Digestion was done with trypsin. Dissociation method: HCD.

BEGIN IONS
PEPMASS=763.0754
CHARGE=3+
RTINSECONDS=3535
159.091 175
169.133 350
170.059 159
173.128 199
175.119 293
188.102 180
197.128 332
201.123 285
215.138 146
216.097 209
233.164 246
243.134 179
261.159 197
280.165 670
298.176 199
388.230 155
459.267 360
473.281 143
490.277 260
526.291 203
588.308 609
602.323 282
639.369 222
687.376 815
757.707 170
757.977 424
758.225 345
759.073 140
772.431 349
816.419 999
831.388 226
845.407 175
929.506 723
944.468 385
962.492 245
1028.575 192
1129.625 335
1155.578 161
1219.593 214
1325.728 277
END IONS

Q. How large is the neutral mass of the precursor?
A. Computed: 2286.204 Da. Method: (m/z − 1.00728) × 3.

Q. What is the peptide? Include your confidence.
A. IFTEDGVSIPVTVIEVEANRV (confidence 99%)

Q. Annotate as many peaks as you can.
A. PV-CO internal = 169.133, SI-CO internal = 173.128, PV internal = 197.128, SI internal = 201.123, IE-CO internal = 215.138, a2 = 233.164, IE internal = 243.134, b2 = 261.159, SIP-H2O internal = 280.165, SIP internal = 298.176, y3 = 388.230, y4 = 459.267, y5 = 588.308, PVTVIE internal = 639.369, y6 = 687.376, y7 = 816.419, b8-H2O = 831.388, y8 = 929.506, b9-H2O = 944.468, b9 = 962.492, y9 = 1028.575, y10 = 1129.625, y12 = 1325.728